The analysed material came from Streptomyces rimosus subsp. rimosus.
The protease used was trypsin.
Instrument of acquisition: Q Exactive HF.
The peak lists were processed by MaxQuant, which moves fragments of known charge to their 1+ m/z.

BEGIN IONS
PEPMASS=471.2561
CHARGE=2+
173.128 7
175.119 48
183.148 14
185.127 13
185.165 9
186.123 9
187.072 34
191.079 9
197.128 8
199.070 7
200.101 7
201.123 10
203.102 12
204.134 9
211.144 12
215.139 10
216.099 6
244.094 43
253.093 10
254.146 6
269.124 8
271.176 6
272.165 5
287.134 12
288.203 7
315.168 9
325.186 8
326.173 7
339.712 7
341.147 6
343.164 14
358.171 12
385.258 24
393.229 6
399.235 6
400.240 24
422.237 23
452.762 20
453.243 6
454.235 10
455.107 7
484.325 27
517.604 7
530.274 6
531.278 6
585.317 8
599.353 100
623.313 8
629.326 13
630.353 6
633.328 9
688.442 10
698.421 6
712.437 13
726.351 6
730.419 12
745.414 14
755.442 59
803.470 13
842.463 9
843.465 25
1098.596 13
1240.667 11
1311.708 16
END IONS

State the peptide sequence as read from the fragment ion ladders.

The precursor has m/z 471.2561 and charge 2+, which gives a neutral mass of 940.498 Da.

Start at 19.018 (water plus a proton) and follow the y series from the C-terminus:
y1 175.119: +156.101 = R
y2 288.203: +113.084 = L/I
y3 385.258: +97.055 = P
y4 484.325: +99.067 = V
y5 599.353: +115.028 = D
y6 698.421: +99.068 = V
y7 755.442: +57.021 = G
Final y -> MH+: 186.06 = a gap (could be W, or A + D, or E + G, in either order)

The b ions, taken from the N-terminus, build up from a proton (1.007):
b ion 187.072: +186.065 = a gap (could be W, or A + D, or E + G, in either order)
b ion 244.094: +57.022 = G
b ion 343.164: +99.070 = V

These singly charged ions give only part of the sequence: <gap 186.065>GVDVPLR. Mass does not tell L from I, so L stands for either.

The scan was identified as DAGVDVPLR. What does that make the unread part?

186.065 Da is DA, whose residues add up to 186.064.
Whole peptide: calculated 940.498 Da, measured 940.498.

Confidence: 0.99
Peak annotations:
y5 599.353
y7 755.442
y1 175.119
b3 244.094
b2 187.072
y4 484.325
y3 385.258
int PL-28 183.148
b4 343.164
int PL 211.144
a4 315.168
int VP 197.128
y2 288.203
a3 216.099
y6 698.421
y2-17 271.176